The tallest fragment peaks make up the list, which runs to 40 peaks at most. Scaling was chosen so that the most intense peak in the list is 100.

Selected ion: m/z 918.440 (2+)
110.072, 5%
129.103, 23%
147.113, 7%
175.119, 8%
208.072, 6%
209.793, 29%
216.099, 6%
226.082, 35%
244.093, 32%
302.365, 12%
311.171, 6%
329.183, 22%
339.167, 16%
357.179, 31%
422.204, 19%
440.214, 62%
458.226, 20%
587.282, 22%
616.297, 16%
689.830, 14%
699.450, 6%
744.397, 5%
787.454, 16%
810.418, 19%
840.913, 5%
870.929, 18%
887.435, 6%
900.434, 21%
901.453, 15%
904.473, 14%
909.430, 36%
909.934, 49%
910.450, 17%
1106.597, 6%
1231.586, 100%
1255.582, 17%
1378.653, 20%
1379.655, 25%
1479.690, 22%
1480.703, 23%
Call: (+42.01)-NSLTFPDDNDISKEAK
Probability correct: 90%
Modified residues: acetylation on the N-terminus | Molecular formula: C78H122N20O31 | Monoisotopic mass: 1834.8585 Da | Intensity explained: 71% | Backbone bonds with an ion: 6 of 15 | Protein's organism: Homo sapiens | Order not fixed by the main ion series: N1-S2, P6-D8, N9-A15
Annotation: 147.113 = y1+, 904.473 = y8+, 1231.586 = y11+, 616.297 = y11++, 1378.653 = y12+, 689.830 = y12++, 1479.690 = y13+, 244.093 = b2+, 357.179 = b3+, 458.226 = b4+, 129.103 = y1-H2O+, 226.082 = b2-H2O+, 339.167 = b3-H2O+, 440.214 = b4-H2O+, 587.282 = b5-H2O+, 216.099 = a2+, 329.183 = a3+, 909.430 = precursor-H2O++, 909.934 = precursor-NH3++, 1379.655 = y12+ 13C, 1480.703 = y13+ 13C

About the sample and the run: The sample is from Homo sapiens. Sample conditions: material: cultured breast cancer cells. The digest was prepared with trypsin. These are HCD spectra.